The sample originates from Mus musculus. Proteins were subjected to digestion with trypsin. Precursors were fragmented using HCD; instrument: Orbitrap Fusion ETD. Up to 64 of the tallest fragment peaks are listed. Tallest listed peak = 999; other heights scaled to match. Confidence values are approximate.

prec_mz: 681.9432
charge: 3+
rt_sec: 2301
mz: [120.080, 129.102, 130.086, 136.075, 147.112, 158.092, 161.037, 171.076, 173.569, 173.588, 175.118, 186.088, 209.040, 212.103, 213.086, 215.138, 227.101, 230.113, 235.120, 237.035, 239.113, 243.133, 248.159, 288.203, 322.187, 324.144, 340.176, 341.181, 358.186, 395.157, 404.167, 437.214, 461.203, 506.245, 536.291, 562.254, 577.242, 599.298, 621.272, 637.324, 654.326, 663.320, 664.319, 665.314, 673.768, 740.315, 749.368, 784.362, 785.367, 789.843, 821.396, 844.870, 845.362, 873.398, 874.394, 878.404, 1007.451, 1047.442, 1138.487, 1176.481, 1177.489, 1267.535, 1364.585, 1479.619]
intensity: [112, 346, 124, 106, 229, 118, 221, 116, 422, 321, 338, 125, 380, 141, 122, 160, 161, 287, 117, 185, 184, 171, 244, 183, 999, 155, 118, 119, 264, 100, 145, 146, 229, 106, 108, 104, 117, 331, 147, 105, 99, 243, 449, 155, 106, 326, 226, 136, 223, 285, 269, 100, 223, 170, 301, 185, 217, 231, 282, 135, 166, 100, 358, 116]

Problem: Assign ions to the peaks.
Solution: 147.112 -> y1 +K, 248.159 -> y2 +T, 506.245 -> y4 +EE, 621.272 -> y5 +D, 749.368 -> y6 +K, 878.404 -> y7 +E, 1007.451 -> y8 +E, 1138.487 -> y9 +M, 1267.535 -> y10 +E, 1364.585 -> y11 +P, 1479.619 -> y12 +D, 740.315 -> y12++, 789.843 -> y13++ +V, 237.035 -> b2 +SC[+45.9877], 129.102 -> y1-H2O, 130.086 -> y1-NH3, 844.870 -> y14-H2O++, 845.362 -> y14-NH3++, 209.040 -> a2

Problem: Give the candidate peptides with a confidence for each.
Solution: SC[+45.9877]TQVDPEMEEKDEETK
Certainty: 99%

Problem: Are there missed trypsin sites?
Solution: The enzyme failed to cut after K12, giving a count of 1.

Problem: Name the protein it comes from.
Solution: Fibronectin type-III domain-containing protein 3A (Fndc3a, Q8BX90), residues 244 to 260.